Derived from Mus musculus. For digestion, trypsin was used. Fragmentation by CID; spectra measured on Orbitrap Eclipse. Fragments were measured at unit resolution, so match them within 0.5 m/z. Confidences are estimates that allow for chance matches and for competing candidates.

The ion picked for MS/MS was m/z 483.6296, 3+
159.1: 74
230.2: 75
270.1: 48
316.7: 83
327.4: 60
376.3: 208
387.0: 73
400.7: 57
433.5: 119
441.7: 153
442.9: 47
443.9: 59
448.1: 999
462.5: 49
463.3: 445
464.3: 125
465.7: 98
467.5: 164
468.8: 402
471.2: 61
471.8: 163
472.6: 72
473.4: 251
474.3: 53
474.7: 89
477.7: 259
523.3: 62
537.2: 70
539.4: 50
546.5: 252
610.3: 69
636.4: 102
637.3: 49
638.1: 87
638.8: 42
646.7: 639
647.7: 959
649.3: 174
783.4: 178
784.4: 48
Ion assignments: y1 376.3, y2 463.3, y3 649.3, b4^2 327.4, b5^2 400.7, b7^2 537.2, y6-H2O^2 474.7, y7-H2O^2 523.3, b4-NH3 636.4, p-H2O^3 477.7, imm. W 159.1, y2 M+1 464.3, b4-NH3 M+1 637.3
What it could be:
1) [+229.1629]-RPLGFWSK[+229.1629]	98%
Modified residues: a TMT 6/10/11-plex tag on the N-terminus and a TMT 6/10/11-plex tag on K8; Precursor mass error: -2.5 ppm; Matched intensity: 25%; Backbone bonds with an ion: 4 of 7; Protein: Pro-Pol-dUTPase polyprotein (pro-pol-dUTPase, V9H0W7); Measured neutral mass: 1447.867 Da; Residues the ladder does not order: R1-G4